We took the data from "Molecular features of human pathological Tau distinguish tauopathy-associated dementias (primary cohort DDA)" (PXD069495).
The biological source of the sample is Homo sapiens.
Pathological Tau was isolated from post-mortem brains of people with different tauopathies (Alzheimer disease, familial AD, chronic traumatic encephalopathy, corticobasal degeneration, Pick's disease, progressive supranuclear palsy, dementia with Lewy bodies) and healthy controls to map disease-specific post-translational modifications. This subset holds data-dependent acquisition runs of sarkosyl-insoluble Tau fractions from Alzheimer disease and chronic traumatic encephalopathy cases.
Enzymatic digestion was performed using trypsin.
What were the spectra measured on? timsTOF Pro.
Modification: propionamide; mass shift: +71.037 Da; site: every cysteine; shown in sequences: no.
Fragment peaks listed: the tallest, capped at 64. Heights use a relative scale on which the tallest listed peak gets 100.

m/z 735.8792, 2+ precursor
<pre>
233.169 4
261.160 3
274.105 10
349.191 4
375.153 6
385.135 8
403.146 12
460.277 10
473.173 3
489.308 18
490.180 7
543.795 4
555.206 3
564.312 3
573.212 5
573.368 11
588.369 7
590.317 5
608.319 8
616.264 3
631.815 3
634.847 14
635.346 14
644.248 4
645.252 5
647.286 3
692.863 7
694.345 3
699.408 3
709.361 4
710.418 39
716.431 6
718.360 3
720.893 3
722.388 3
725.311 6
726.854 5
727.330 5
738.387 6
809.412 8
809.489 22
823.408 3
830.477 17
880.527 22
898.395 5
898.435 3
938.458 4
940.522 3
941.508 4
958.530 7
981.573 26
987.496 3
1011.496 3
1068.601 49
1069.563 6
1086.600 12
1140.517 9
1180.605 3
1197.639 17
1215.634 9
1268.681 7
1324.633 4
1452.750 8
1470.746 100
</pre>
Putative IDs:
1. SDAESTAVHLEALK | confident
Elemental formula: C62H103N17O24
Precursor mass error: +5.2 ppm
Matched intensity: 66%
Cleavages seen: 11 of 13
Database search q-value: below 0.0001
Source protein: Nesprin-1 (SYNE1, Q8NF91)
Position in protein: 4266-4279
Order not fixed by the main ion series: S1-D2, A12-L13
Annotation: b3 274.105 | a4 375.153 | b4-H2O 385.135 | b4 403.146 | y4 460.277 | b5 490.180 | b6-H2O 573.212 | y5 573.368 | y11-H2O(2+) 590.317 | y12(2+) 634.847 | y12(2+) M+1 635.346 | b7-H2O 644.248 | y6 710.418 | y7 809.489 | y8 880.527 | b9 898.395 | y9 981.573 | y10 1068.601 | b11 1140.517 | y11-NH3 1180.605 | y11 1197.639 | y12 1268.681 | b13 1324.633 | prec 1470.746